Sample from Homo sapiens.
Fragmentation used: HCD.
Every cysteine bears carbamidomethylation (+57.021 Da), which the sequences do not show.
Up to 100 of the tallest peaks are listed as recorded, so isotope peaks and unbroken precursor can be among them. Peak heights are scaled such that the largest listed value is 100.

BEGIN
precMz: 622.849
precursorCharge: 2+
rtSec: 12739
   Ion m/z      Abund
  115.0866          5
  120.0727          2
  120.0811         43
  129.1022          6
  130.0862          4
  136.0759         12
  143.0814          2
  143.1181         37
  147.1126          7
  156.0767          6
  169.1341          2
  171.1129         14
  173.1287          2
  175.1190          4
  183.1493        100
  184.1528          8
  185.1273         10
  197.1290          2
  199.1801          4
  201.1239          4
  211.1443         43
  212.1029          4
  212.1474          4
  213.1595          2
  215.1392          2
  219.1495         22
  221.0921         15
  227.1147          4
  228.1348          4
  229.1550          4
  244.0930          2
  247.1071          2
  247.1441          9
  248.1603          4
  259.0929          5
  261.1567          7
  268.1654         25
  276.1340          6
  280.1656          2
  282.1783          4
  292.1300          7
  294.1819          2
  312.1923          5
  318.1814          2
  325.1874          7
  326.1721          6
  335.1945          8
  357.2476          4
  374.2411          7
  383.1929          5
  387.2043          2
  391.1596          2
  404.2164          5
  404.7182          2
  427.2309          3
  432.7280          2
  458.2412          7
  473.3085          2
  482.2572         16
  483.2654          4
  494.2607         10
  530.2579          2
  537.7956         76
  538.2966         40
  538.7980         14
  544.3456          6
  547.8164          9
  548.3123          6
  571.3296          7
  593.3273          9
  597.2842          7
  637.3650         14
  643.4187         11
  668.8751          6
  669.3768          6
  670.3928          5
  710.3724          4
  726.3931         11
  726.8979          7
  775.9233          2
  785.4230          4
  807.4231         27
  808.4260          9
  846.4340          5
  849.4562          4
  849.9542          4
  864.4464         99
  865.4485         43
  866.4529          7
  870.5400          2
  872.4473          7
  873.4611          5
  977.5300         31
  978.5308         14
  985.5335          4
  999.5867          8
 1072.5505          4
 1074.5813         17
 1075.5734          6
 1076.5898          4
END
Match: GIPLGPLDFSTK (99%)
Modifications: none
Theoretical neutral mass: 1243.6812 Da
Bonds covered: 10 of 11
Source protein: Serine/threonine-protein kinase VRK2 (VRK2, Q86Y07)
Residues the ladder does not order: G1-I2
Assignments: 147.1126 [y1 +K], 248.1603 [y2 +T], 335.1945 [y3 +S], 482.2572 [y4 +F], 597.2842 [y5 +D], 710.3724 [y6 +L], 807.4231 [y7 +P], 404.2164 [y7^2+], 864.4464 [y8 +G], 432.7280 [y8^2+], 977.5300 [y9 +L], 1074.5813 [y10 +P], 537.7956 [y10^2+], 171.1129 [b2 +GI], 268.1654 [b3 +P], 129.1022 [y1-H2O], 130.0862 [y1-NH3], 846.4340 [y8-H2O], 143.1181 [a2], 183.1493 [int IP-CO], 211.1443 [int IP], 326.1721 [int PLD], 383.1929 [int GPLD], 593.3273 [int PLGPLD], 120.0811 [imm F], 184.1528 [int IP-CO 13C], 212.1474 [int IP 13C], 404.7182 [y7^2+ 13C], 538.2966 [y10^2+ 13C], 538.7980 [y10^2+ 13C2], 808.4260 [y7 13C], 865.4485 [y8 13C], 866.4529 [y8 13C2], 978.5308 [y9 13C]